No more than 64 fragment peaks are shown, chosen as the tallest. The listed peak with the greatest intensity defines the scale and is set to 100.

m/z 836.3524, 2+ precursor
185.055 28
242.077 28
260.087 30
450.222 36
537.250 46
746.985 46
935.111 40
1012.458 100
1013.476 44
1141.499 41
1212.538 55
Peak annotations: y4 = 450.22; y5 = 537.25; y9 = 1012.46; y10 = 1141.50; y11 = 1212.54; b3 = 260.09; b2-18 = 185.06; b3-18 = 242.08
Peptide: DSGAEAEFAEQSSESK, strong, 90%
PTMs: none; Calculated monoisotopic mass: 1670.6908 Da; Mass error: -0.3 ppm; Intensity explained: 74%; Backbone bonds with an ion: 6 of 15; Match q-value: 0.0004; Precursor neutral mass: 1670.690 Da; Order not shown by the fragments: D1-G3, A4-E5, F8-Q11, S13-K16

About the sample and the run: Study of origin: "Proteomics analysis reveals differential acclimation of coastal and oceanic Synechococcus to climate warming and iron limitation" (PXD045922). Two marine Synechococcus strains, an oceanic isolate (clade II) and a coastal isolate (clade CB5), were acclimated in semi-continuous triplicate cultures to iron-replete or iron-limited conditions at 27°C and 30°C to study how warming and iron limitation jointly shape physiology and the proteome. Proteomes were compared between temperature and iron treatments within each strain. The sample: organism: Synechococcus sp; material: cells; medium: Aquil synthetic seawater. Proteolysis: trypsin. The instrument in this experiment was Q Exactive.